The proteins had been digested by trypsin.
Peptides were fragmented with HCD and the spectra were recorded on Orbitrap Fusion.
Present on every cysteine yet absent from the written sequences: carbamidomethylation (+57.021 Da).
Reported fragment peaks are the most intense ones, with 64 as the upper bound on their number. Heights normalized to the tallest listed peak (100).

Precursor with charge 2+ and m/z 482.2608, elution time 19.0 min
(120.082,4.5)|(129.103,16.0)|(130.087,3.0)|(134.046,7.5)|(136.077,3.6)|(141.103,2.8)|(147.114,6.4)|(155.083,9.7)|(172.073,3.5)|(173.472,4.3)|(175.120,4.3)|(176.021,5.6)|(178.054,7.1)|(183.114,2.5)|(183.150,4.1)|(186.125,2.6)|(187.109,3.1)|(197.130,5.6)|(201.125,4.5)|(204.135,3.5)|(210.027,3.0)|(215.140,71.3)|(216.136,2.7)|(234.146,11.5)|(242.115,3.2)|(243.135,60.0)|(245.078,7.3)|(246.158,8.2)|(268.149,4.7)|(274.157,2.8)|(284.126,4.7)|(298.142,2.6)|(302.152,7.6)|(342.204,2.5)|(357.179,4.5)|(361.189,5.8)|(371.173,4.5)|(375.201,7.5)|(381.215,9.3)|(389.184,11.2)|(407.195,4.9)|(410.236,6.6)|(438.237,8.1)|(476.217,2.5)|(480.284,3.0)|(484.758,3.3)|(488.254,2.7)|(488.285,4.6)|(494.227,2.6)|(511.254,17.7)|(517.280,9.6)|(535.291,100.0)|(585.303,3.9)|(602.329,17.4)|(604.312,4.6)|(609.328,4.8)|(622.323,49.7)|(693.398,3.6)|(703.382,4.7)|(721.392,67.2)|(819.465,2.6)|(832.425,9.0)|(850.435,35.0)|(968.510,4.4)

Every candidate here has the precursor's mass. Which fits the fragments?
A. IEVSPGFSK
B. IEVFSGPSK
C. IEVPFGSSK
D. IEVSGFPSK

Answer: A
Count the b and y ions that match: 11 for A, 7 for B, 7 for C and 9 for D.

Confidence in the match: confident, 99%
Identified fragments:
120.082,F immonium
129.103,y1-H2O
130.087,y1-NH3
147.114,y1
155.083,internal PG
187.109,internal VS
215.140,a2
216.136,y2-H2O
234.146,y2
242.115,internal SPG
243.135,b2
268.149,y5++
302.152,internal PGF
342.204,b3
381.215,y3
389.184,internal SPGF
438.237,y4
517.280,y5-H2O
535.291,y5
604.312,y6-H2O
622.323,y6
703.382,y7-H2O
721.392,y7
832.425,y8-H2O
850.435,y8